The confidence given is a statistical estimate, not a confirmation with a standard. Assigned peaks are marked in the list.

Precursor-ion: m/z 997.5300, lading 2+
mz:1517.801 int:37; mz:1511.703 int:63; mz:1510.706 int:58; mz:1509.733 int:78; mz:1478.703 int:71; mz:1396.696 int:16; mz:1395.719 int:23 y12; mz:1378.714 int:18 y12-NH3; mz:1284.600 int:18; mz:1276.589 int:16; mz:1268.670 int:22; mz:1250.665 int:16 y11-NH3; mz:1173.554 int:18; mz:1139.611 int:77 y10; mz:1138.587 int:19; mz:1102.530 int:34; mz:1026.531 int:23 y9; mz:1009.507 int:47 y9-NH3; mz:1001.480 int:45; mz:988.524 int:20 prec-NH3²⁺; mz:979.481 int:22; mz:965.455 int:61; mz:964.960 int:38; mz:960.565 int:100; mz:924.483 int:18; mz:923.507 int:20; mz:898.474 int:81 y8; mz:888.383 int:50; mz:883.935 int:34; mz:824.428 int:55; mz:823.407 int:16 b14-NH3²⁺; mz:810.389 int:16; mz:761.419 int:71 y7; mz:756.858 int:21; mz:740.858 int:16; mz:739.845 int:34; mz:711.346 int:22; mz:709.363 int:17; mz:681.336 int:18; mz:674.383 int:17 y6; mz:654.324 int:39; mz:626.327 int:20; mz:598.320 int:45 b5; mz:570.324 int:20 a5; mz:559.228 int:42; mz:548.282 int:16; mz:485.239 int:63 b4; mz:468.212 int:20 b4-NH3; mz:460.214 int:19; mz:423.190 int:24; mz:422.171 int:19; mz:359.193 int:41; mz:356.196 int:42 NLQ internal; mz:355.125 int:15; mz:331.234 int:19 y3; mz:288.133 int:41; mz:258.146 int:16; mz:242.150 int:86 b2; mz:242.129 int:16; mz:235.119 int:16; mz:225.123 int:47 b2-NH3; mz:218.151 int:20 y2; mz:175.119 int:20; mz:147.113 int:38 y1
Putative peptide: LQENLQQLQHSTNQLAK picked at isotope +1 (confidence 0.90)
Modified residues: none
Chemical formula: C84H141N27O29
Matched intensity: 37%
Backbone bonds with an ion: 11 of 16
Protein: Syntaxin-12 (STX12, Q86Y82)
Residues: 59-75
Precursor neutral mass: 1993.045 Da (M+1 peak)
Residues the ladder does not order: L1-Q2, E3-N4, T12-Q14

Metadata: The sample was taken from Homo sapiens. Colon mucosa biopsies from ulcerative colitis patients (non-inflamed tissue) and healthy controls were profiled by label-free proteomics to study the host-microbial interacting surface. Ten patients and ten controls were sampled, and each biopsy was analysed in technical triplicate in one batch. Recorded for this sample: material: colon mucosa biopsy (sigmoid); clinical group: healthy control; method: nanoLC C18, Q Exactive Plus, positive DDA, label-free. Protease for the digest: trypsin. Spectra were acquired by HCD fragmentation.